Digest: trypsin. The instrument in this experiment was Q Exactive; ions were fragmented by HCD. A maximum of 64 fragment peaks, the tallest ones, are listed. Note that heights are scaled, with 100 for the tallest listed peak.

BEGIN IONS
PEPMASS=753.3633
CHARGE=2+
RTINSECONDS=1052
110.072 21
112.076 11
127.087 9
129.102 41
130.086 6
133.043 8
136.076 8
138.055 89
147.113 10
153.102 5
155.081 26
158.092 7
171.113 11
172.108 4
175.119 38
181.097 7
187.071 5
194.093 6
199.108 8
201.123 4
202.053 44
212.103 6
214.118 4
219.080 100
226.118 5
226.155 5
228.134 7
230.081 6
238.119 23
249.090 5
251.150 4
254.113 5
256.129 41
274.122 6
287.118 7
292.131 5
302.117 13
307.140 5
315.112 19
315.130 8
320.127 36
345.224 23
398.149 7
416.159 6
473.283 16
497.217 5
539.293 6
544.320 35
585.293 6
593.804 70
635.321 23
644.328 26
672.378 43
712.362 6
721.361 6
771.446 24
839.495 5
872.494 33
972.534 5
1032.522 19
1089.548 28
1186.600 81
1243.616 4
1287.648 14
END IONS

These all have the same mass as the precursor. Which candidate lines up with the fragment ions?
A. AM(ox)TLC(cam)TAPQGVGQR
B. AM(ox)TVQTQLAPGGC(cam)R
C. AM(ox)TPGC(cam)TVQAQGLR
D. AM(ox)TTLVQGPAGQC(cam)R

AM(ox)TPGC(cam)TVQAQGLR, option C. The b and y ion matches total 7 for A, 7 for B, 15 for C and 7 for D.

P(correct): 0.99
Assignments:
133.043	C(cam) immonium
155.081	b2-CH4SO+
158.092	y1-NH3+
171.113	int(GL)
175.119	y1+
181.097	int(TP-H2O)
199.108	int(TP)
201.123	int(TV)
219.080	b2+
228.134	int(VQ)
249.090	int(M(ox)T)
256.129	b3-CH4SO+
292.131	a3+
302.117	b3-H2O+
315.112	int(PGC(cam))
320.127	b3+
345.224	y3+
416.159	int(TPGC(cam))
473.283	y4+
544.320	y5+
585.293	y11-NH3++
593.804	y11++
635.321	y12-H2O++
644.328	y12++
672.378	y6+
721.361	precursor-CH4SO++
771.446	y7+
872.494	y8+
1032.522	y9+
1089.548	y10+
1186.600	y11+
1287.648	y12+